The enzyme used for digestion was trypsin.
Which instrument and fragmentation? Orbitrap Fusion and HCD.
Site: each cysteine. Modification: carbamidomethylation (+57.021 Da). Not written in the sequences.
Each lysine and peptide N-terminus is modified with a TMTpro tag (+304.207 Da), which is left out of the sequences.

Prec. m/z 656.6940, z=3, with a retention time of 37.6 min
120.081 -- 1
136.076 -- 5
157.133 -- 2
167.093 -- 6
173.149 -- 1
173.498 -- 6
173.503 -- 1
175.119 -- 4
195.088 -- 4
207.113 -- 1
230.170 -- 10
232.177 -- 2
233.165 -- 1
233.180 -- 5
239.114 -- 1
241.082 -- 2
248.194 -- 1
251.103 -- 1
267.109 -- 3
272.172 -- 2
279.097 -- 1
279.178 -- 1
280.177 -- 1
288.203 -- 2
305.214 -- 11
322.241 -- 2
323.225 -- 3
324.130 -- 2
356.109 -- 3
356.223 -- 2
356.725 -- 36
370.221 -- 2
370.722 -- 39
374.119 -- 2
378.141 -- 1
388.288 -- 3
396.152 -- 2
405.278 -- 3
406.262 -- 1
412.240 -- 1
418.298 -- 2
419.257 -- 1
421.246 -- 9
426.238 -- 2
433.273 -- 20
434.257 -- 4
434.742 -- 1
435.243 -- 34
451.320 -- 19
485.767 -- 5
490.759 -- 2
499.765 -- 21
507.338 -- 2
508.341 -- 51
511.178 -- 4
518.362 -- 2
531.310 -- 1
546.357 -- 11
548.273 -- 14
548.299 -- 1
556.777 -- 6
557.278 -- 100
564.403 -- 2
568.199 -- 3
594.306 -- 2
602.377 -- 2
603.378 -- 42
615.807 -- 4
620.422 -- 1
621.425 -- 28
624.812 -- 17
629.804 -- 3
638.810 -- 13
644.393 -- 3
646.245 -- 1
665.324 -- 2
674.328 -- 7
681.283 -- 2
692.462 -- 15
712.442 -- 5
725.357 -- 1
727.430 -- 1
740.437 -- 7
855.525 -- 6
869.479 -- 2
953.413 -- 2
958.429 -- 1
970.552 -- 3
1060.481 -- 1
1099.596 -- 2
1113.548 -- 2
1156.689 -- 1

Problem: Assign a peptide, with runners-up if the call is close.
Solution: {"QLGHEEDYALGK": "99%"}

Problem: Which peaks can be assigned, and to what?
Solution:
* 451.320 = y1+
* 508.341 = y2+
* 621.425 = y3+
* 692.462 = y4+
* 855.525 = y5+
* 970.552 = y6+
* 1099.596 = y7+
* 433.273 = b1+
* 546.357 = b2+
* 603.378 = b3+
* 740.437 = b4+
* 370.722 = b4++
* 869.479 = b5+
* 435.243 = b5++
* 499.765 = b6++
* 1113.548 = b7+
* 557.278 = b7++
* 638.810 = b8++
* 674.328 = b9++
* 426.238 = b5-H2O++
* 490.759 = b6-H2O++
* 548.273 = b7-H2O++
* 629.804 = b8-H2O++
* 665.324 = b9-H2O++
* 405.278 = a1+
* 518.362 = a2+
* 712.442 = a4+
* 167.093 = internal-GH-CO
* 195.088 = internal-GH
* 239.114 = internal-HE-CO
* 251.103 = internal-DY-CO
* 267.109 = internal-HE
* 279.097 = internal-DY
* 324.130 = internal-GHE
* 356.109 = internal-EED-H2O
* 374.119 = internal-EED
* 378.141 = internal-HEE-H2O
* 396.152 = internal-HEE
* 511.178 = internal-HEED
* 136.076 = imm(Y)
* 305.214 = intact tag

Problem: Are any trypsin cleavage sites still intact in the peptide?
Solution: None present.

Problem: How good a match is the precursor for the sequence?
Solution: The deviation from the calculated m/z of 656.6943 is -0.4 ppm.

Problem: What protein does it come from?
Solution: Beta-adrenergic receptor kinase 1 (Grk2, P26817), residues 546 to 557.

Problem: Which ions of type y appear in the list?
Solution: y1, y2, y3, y4, y5, y6 and y7.